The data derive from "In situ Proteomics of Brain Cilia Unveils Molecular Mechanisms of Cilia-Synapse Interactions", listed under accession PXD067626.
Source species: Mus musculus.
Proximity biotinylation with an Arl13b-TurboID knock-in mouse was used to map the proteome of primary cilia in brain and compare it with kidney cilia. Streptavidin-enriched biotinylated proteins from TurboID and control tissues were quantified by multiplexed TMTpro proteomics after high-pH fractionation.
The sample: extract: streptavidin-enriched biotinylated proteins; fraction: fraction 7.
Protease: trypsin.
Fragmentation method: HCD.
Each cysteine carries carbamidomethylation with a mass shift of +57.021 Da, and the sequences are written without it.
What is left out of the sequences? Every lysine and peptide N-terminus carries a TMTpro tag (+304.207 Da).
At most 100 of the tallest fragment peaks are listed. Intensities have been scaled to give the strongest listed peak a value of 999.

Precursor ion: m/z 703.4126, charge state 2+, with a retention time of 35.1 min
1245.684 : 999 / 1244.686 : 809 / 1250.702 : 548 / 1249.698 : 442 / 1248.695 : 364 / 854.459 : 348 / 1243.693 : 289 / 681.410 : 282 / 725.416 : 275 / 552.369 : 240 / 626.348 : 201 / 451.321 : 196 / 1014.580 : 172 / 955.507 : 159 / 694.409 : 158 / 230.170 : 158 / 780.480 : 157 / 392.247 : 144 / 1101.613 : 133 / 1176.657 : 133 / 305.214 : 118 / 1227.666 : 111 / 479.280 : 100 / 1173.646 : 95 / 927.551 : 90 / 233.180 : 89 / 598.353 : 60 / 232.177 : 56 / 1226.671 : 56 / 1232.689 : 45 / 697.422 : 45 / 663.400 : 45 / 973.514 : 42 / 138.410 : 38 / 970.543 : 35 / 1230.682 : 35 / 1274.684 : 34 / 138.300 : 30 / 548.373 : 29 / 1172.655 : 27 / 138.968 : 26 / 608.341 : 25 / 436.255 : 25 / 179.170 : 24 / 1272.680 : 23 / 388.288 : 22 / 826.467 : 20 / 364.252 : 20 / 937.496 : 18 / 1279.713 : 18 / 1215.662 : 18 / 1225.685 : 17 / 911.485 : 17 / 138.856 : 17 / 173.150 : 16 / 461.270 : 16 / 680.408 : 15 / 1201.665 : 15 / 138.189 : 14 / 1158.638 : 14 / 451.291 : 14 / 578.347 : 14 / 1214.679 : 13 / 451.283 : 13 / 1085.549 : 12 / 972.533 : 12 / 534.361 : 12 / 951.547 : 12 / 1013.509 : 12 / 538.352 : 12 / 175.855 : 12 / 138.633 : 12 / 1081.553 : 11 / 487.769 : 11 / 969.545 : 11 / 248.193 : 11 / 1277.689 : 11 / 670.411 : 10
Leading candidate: SSFVETK
P(correct): 99%
Elemental formula: C51[13C]14H106N10[15N]4O19
Error: -0.2 ppm
Matched intensity: 37%
Bonds covered: 6 of 6
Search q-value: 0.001
Measured neutral mass: 1404.811 Da
Cleavage: one end was not made by the enzyme
Labelled peaks: 854.459 b5 | 681.410 y3 | 725.416 b4 | 552.369 y2 | 626.348 b3 | 451.321 y1 | 1014.580 y6 | 955.507 b6 | 694.409 p-H2O^2+ | 780.480 y4 | 392.247 b1 | 305.214 intact tag | 479.280 b2 | 927.551 y5 | 598.353 a3 | 697.422 a4 | 663.400 y3-H2O | 608.341 b3-H2O | 826.467 a5 | 364.252 a1 | 937.496 b6-H2O | 461.270 b2-H2O | 451.283 a2 | 534.361 y2-H2O